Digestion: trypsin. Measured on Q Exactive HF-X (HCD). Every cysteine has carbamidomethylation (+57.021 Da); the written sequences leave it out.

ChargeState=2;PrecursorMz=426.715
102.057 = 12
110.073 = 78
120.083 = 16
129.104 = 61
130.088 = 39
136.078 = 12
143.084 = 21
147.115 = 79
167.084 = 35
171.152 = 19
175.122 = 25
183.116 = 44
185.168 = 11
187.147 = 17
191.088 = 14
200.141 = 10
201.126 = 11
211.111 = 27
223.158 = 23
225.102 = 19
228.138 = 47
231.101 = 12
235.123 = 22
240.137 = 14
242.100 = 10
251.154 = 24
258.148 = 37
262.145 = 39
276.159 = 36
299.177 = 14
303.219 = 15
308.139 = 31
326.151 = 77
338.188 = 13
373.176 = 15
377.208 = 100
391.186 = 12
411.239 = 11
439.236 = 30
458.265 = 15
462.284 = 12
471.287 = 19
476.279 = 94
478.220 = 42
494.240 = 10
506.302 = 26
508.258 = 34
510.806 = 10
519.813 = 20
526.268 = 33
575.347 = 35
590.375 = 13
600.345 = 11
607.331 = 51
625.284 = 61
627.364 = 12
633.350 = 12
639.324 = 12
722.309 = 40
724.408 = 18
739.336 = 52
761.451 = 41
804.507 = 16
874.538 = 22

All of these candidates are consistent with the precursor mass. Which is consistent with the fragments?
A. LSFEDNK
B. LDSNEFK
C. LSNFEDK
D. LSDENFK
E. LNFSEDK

Answer: E, LNFSEDK. Matches among the b and y ions: 3 for A, 2 for B, 4 for C, 3 for D and 6 for E.

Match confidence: 98%
Peak assignments:
102.06,immonium E
120.08,immonium F
129.10,y(1)-H2O
130.09,y(1)-NH3
147.12,y(1)
200.14,a(2)
211.11,b(2)-NH3
228.14,b(2)
231.10,y(4)-NH3^2+
262.15,y(2)
373.18,y(3)-H2O
391.19,y(3)
478.22,y(4)
625.28,y(5)
722.31,y(6)-NH3
739.34,y(6)